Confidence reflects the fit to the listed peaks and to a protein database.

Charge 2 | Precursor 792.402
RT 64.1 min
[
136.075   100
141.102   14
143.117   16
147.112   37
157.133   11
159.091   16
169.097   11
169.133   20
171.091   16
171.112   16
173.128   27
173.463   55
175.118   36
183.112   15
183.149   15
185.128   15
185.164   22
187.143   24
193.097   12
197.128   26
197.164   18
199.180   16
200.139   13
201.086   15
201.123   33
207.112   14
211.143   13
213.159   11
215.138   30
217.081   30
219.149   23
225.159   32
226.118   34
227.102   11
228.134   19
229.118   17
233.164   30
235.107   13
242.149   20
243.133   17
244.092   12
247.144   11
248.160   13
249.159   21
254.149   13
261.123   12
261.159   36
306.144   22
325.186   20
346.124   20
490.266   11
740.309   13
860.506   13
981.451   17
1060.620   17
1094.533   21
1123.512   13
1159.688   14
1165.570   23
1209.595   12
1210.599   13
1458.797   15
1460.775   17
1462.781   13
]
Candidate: SAFIALIQYEDGEK (90%)
Modified residues: none | Bonds covered: 6 of 13 | Measured neutral mass: 1582.789 Da | Residues whose order the peaks leave open: S1-F3, I7-Q8, Y9-E13
Fragment annotation: 147.112 is y1 | 740.309 is y6 | 981.451 is y8 | 1094.533 is y9 | 1165.570 is y10 | 306.144 is b3 | 490.266 is b5 | 136.075 is Y immonium

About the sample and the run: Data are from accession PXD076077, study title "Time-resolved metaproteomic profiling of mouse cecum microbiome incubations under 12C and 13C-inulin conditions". Digest: trypsin. Note that the data were acquired on Orbitrap Fusion with HCD fragmentation.